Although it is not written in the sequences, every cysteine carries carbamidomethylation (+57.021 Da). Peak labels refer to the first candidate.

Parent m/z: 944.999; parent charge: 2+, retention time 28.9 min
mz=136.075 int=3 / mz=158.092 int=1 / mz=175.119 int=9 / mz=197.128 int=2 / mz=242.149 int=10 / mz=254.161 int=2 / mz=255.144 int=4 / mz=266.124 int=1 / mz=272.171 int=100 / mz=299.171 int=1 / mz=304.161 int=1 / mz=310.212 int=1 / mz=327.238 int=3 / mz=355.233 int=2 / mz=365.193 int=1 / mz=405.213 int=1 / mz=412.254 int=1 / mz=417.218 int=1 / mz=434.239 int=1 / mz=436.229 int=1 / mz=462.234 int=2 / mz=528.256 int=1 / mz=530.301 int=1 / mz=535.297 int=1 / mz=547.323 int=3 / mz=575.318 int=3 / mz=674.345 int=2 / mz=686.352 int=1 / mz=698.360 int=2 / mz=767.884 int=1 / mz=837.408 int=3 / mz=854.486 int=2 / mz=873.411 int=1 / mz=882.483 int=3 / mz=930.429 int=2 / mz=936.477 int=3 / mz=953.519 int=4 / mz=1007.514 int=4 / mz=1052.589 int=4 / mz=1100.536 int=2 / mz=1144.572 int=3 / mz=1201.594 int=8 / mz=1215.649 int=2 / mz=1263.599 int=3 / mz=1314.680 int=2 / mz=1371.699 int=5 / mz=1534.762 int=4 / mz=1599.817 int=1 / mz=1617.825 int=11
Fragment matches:
immonium Y: 136.075
y1-17: 158.092
y1: 175.119
b3: 242.149
y2-18: 254.161
y2-17: 255.144
internal GHA: 266.124
y2: 272.171
a4: 327.238
b4: 355.233
internal GIGH: 365.193
a6: 547.323
b6: 575.318
y6: 674.345
y13^2: 686.352
y14^2: 767.884
y7: 837.408
a9: 854.486
b9: 882.483
y8: 936.477
b10: 953.519
y9: 1007.514
b11: 1052.589
y10: 1144.572
y11: 1201.594
b12: 1215.649
y12: 1314.680
y13: 1371.699
y14: 1534.762
b16-18: 1599.817
b16: 1617.825
Peptide: AGLIYGIGHAVYSISDPR (99%)
Mods: none; Calculated mass: 1887.9843 Da; Bond coverage: 12 of 17; Source protein: Citrate synthase (Cthe_3027, A3DJU4); Protein positions: 325-342; Observed mass: 1887.983 Da

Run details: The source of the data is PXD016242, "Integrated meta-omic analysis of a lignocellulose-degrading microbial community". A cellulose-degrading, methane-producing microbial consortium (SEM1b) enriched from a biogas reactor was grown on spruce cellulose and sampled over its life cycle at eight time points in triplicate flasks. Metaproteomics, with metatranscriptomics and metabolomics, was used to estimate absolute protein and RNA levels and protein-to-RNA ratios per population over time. Sample details: organism: SEM1b microbial consortium (Ruminiclostridium thermocellum, Coprothermobacter proteolyticus, Methanothermobacter thermautotrophicus and others); material: cells from culture; medium: spruce cellulose medium; time: 18 h. The protease here was trypsin. Instrument: Q Exactive; fragmentation: HCD.